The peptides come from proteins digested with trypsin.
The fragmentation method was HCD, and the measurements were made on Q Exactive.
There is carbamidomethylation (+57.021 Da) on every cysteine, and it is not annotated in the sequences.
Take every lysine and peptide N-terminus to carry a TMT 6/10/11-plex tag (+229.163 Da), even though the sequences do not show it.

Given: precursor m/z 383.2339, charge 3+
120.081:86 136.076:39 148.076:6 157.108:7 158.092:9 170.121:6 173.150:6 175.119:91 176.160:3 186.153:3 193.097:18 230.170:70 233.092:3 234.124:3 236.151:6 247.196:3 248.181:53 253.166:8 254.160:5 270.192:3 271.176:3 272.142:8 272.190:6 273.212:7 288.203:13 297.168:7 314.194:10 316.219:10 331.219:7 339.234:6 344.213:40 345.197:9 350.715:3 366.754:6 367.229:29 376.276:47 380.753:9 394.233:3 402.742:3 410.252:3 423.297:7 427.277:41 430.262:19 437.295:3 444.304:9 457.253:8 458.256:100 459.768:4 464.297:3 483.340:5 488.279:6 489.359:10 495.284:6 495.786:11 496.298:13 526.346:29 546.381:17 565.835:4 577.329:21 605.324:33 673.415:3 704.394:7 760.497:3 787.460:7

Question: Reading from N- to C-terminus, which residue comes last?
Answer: Arginine (R).

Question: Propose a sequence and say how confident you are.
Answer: NNFVIRR
Confidence: almost certain

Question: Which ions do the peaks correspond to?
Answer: 120.081 imm. F, 157.108 y1-H2O, 158.092 y1-NH3, 175.119 y1, 230.170 whole tag, 270.192 IR internal, 272.190 y4^2, 314.194 y2-NH3, 316.219 a1, 331.219 y2, 344.213 b1, 394.233 y6-NH3^2, 402.742 y6^2, 427.277 y3-NH3, 430.262 a2, 444.304 y3, 458.256 b2, 526.346 y4-NH3, 577.329 a3, 605.324 b3, 673.415 y5-NH3, 704.394 b4, 787.460 y6-NH3

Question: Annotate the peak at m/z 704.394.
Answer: The annotation at m/z 704.394 is b4, which stands for the first 4 residues (NNFV), charge 1+.

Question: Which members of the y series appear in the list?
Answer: y1, y2, y3, y4 and y6.

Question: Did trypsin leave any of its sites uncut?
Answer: The peptide has 1, after R6.

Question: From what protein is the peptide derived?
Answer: EGF-containing fibulin-like extracellular matrix protein 1 (EFEMP1, Q12805), residues 135 to 141.